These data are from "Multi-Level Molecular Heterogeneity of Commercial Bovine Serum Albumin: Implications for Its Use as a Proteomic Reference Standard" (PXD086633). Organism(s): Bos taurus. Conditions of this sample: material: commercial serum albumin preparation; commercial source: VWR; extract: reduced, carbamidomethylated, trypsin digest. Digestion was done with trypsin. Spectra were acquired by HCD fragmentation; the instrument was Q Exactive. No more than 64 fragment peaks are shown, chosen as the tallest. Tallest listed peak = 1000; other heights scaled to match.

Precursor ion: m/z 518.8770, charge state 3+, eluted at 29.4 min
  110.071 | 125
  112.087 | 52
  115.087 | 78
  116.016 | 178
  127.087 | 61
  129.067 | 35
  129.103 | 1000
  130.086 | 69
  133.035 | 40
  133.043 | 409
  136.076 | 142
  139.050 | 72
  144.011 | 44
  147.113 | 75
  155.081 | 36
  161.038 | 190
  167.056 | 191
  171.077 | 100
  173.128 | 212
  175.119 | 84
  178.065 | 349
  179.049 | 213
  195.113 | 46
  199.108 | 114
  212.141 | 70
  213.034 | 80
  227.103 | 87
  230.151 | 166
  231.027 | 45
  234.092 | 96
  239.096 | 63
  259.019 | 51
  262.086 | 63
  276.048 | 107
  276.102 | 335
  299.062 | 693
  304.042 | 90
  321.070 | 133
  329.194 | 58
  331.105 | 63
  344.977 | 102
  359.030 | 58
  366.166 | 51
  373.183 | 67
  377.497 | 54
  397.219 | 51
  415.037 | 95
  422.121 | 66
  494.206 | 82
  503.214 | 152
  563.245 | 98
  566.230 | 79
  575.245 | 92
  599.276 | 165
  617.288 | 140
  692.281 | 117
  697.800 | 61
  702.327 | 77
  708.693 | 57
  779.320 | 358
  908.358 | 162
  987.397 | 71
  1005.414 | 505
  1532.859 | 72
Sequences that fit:
#1 C[Carbamidomethyl]C[Carbamidomethyl]TKPESERMPC[Carbamidomethyl] (confident)
Modifications: carbamidomethylation on C1, carbamidomethylation on C2 and carbamidomethylation on C12
Monoisotopic mass: 1553.6095 Da
Precursor error: -0.2 ppm
Bonds covered: 10 of 11
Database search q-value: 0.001
Neutral mass: 1553.609 Da
Specificity: one end was not made by the enzyme
Order not fixed by the main ion series: R9-M10
Assignments: 112.09 = Imm-R-NH3, 133.04 = a1, 161.04 = y1-H2O, 179.05 = y1, 276.10 = y2, 321.07 = b2, 373.18 = int SER, 422.12 = b3, 494.21 = y8-H2O++, 503.21 = y8++, 563.25 = y4, 566.23 = b9-NH3++, 599.28 = int PESER, 692.28 = y5, 697.80 = y11++, 779.32 = y6, 908.36 = y7, 987.40 = y8-H2O, 1005.41 = y8